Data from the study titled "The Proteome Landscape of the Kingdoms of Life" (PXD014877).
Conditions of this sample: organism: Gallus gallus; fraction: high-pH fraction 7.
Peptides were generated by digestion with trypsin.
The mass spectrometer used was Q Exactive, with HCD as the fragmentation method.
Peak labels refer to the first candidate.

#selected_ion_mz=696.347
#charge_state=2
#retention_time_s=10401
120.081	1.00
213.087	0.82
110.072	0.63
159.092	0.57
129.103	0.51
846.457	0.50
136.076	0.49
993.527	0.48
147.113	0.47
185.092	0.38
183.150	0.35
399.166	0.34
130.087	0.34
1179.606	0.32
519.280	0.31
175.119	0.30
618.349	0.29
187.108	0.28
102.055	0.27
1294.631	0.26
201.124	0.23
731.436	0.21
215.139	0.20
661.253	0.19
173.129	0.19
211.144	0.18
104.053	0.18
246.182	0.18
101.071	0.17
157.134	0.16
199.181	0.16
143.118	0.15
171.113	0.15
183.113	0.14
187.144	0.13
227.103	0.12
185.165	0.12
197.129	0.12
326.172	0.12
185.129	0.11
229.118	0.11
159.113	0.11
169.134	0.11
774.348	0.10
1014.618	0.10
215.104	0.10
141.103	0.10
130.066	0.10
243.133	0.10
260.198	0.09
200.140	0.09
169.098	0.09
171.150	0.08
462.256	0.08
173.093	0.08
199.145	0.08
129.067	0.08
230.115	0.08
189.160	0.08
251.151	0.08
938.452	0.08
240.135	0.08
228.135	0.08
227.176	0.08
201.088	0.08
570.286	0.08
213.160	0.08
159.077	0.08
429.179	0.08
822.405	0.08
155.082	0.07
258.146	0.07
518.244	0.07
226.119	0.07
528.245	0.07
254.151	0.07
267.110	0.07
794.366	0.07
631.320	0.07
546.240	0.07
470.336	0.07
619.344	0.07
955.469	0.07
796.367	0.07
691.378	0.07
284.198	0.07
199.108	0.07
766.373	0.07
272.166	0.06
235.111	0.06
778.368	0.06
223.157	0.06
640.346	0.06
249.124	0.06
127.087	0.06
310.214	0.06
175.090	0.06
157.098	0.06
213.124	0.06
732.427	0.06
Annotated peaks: 102.055 Imm-E | 120.081 Imm-F | 129.103 y1-H2O | 130.087 y1-NH3 | 147.113 y1 | 157.098 internal VG | 159.092 Imm-W | 185.092 a2 | 185.165 internal IV-CO | 201.124 internal DI-CO | 213.087 b2 | 213.160 internal IV | 229.118 internal DI | 246.182 y2 | 399.166 b3 | 462.256 y4 | 518.244 a4 | 519.280 y5 | 546.240 b4 | 618.349 y6 | 731.436 y7 | 774.348 b6 | 846.457 y8 | 993.527 y9 | 1179.606 y10 | 1294.631 y11
Leading candidate: PDWFDIVGSEVK, 0.99
Modified residues: none | Molecular formula: C65H94N14O20 | Explained intensity: 49% | Bond coverage: 10 of 11 | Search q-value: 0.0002 | Protein's organism: Gallus gallus | Observed mass: 1390.679 Da